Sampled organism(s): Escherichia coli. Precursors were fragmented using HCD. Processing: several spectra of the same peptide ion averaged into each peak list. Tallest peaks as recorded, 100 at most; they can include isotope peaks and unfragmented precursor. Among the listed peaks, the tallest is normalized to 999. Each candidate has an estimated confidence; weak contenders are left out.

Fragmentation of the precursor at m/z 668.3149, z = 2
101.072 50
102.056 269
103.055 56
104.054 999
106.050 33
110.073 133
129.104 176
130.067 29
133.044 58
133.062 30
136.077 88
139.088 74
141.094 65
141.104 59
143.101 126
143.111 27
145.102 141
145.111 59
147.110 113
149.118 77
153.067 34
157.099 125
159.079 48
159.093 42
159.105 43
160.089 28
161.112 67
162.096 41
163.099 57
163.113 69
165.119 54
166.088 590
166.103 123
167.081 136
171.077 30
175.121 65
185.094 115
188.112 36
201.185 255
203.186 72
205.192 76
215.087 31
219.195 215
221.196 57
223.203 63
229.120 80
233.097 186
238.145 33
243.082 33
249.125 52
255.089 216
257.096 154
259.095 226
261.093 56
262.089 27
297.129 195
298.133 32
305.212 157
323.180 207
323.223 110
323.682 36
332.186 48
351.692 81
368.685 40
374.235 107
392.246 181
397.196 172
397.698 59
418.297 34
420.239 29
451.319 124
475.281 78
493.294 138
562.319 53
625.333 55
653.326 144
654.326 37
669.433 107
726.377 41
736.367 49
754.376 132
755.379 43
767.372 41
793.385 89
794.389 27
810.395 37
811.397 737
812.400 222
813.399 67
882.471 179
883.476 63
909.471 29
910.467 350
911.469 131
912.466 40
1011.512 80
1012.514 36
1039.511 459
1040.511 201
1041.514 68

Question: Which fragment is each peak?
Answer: y1 +F = 166.088 | y2 +M = 297.129 | b1 +(+304.21)-S = 392.246 | b2 +T = 493.294 | b3 +C(+57.02) = 653.326 | b4 +T = 754.376 | b5 +G = 811.397 | b6 +V = 910.467 | b7 +E = 1039.511 | b2-H2O = 475.281 | b4-H2O = 736.367 | b5-H2O = 793.385 | a3 = 625.333 | a4 = 726.377 | a6 = 882.471 | a7 = 1011.512 | imm(E) = 102.056 | imm(M) = 104.054 | imm(C(cam)) = 133.044 | cleaved tag = 305.212 | y2 isotope = 298.133 | b3 isotope = 654.326 | b4 isotope = 755.379 | b5-H2O isotope = 794.389 | b5 isotope = 812.400 | b5 2nd isotope = 813.399 | a6 isotope = 883.476 | b6 isotope = 911.469 | b6 2nd isotope = 912.466 | a7 isotope = 1012.514 | b7 isotope = 1040.511 | b7 2nd isotope = 1041.514

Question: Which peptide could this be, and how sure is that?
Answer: (+304.21)-STC(+57.02)TGVEMF [99%]

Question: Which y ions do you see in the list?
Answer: y1 and y2.

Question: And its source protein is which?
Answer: Elongation factor Tu 2 (tufB, P0CE48), residues 254 to 262; number of other genes with the same peptide: 1.